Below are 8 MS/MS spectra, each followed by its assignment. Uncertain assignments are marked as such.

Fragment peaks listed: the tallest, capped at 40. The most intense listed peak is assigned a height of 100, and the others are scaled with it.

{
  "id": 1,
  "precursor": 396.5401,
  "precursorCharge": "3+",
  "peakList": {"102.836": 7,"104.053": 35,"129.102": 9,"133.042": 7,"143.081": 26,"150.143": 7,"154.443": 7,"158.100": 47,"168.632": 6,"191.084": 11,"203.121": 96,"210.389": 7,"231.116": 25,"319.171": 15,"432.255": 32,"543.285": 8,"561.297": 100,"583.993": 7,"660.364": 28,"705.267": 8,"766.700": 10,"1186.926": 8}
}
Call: AAIFHSDDALK (30%) or none of these (70%)
Observed mass: 1186.598 Da
Labelled peaks: 561.297 [y5] | 143.081 [b2] | 129.102 [y1-H2O] | 543.285 [y5-H2O]

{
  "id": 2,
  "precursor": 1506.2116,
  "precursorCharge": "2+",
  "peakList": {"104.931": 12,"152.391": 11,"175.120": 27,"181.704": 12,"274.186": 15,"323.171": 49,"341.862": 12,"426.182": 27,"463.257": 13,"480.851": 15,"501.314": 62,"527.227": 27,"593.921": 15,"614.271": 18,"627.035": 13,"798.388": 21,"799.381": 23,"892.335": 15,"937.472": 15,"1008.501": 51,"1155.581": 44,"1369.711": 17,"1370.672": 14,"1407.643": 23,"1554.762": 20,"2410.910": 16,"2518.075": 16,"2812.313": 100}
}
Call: unidentified
Observed mass: 3010.409 Da

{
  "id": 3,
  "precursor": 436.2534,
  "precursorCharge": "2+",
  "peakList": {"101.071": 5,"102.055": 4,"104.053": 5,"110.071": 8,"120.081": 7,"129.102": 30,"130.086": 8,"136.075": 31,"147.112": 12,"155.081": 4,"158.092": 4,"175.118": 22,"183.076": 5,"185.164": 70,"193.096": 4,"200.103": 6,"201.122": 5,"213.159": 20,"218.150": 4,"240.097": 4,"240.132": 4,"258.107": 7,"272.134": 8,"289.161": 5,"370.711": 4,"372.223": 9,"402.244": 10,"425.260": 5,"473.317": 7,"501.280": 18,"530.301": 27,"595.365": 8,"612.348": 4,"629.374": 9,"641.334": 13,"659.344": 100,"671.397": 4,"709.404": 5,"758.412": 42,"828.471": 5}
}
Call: IVEQINR (98%)
Elemental formula: C37H66N12O12; From protein: Fermitin family homolog 3 (FERMT3, Q86UX7); Observed mass: 870.492 Da
Labelled peaks: 659.344 [y5] | 185.164 [a2] | 758.412 [y6] | 530.301 [y4] | 175.118 [y1] | 213.159 [b2] | 641.334 [y5-H2O] | 402.244 [y3] | 272.134 [y2-NH3] | 258.107 [int(EQ)] | 101.071 [Q immonium] | 289.161 [y2] | 102.055 [E immonium] | 158.092 [y1-NH3] | 240.097 [int(EQ-H2O)]

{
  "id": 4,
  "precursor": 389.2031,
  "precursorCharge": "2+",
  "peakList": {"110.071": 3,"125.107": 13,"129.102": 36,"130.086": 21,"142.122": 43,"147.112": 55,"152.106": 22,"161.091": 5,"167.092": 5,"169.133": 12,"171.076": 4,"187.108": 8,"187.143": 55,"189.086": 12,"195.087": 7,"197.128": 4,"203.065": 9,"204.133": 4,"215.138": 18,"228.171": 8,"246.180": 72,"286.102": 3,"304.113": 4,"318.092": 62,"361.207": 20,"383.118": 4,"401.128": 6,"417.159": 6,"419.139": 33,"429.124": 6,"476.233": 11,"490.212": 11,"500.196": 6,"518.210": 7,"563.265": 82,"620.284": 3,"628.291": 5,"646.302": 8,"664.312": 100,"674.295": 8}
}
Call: LTSDDVK (98%)
Elemental formula: C32H56N8O14; Observed mass: 776.392 Da
Labelled peaks: 664.312 [y6] | 563.265 [y5] | 246.180 [y2] | 318.092 [int(SDD)] | 187.143 [a2] | 147.112 [y1] | 129.102 [y1-H2O] | 419.139 [int(TSDD)] | 130.086 [y1-NH3] | 361.207 [y3] | 215.138 [b2] | 189.086 [int(TS)] | 476.233 [y4] | 203.065 [int(SD)] | 228.171 [y2-H2O] | 646.302 [y6-H2O] | 417.159 [int(SDDV)] | 161.091 [int(TS-CO)] | 197.128 [b2-H2O] | 304.113 [int(TSD)] | 171.076 [int(TS-H2O)] | 286.102 [int(TSD-H2O)]

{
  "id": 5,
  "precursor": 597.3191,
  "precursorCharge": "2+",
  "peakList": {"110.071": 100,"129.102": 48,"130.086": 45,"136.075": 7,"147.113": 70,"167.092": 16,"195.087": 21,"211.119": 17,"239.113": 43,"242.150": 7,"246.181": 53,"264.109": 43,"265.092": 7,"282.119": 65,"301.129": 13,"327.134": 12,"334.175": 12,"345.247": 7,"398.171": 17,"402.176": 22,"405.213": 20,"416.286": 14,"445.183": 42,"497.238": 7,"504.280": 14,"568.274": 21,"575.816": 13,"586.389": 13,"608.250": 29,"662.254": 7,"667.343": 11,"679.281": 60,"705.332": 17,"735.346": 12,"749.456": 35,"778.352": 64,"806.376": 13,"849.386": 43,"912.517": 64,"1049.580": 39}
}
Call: WKGQYDVAVK (80%) or none of these (20%)
Observed mass: 1192.624 Da
Labelled peaks: 147.113 [y1] | 778.352 [b6] | 246.181 [y2] | 129.102 [y1-H2O] | 130.086 [y1-NH3] | 416.286 [y4] | 504.280 [y9(2+)] | 136.075 [Y immonium]

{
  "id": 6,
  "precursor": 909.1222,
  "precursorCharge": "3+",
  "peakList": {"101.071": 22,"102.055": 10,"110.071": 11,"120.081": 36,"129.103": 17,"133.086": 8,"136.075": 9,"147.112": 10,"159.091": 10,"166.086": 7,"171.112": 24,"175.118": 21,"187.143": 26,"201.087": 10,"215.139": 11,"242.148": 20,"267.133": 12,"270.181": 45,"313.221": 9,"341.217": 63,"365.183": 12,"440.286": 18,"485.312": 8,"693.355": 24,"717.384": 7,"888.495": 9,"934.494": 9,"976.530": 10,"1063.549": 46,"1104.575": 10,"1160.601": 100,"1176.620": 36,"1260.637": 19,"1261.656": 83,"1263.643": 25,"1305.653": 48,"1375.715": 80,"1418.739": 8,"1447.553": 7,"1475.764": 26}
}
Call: unassigned
Observed mass: 2724.345 Da

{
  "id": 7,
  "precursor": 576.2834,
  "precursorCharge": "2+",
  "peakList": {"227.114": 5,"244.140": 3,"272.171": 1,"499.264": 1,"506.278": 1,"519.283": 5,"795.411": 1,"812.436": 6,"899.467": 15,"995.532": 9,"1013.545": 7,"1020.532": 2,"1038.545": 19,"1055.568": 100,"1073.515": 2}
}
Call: no peptide assigned
Observed mass: 1150.552 Da

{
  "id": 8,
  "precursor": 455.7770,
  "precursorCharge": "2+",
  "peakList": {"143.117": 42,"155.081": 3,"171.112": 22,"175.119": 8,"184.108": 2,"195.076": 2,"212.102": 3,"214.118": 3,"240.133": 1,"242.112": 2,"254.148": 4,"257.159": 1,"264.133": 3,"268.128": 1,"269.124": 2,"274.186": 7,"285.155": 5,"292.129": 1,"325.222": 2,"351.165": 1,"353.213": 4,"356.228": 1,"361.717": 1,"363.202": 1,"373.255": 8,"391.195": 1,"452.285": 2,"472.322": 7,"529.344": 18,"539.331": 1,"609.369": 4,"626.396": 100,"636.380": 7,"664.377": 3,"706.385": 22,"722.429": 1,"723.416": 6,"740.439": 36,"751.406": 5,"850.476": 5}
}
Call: VANLTKHK (35%) or none of these (65%)
Observed mass: 909.539 Da
Labelled peaks: 626.396 [y5] | 143.117 [a2] | 740.439 [y6] | 171.112 [b2] | 723.416 [y6-NH3] | 285.155 [b3] | 609.369 [b6-H2O] | 257.159 [y4(2+)] | 722.429 [y6-H2O] | 361.717 [y6-H2O(2+)] | 268.128 [b3-NH3]

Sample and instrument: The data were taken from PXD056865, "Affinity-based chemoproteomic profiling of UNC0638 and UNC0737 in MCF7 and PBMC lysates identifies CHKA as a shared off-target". The sample derives from Homo sapiens. Affinity-based chemoproteomics was used to find protein targets of the G9a/GLP inhibitor UNC0638 and its inactive control UNC0737. A biotinylated UNC0638 analogue on streptavidin beads enriched binders from MCF7 or PBMC lysates pre-incubated with DMSO, UNC0638 or UNC0737 as competitors. The digestion used trypsin. Tandem mass spectra were obtained on Q Exactive. Charge deconvolution was applied to those fragments whose charge was readable.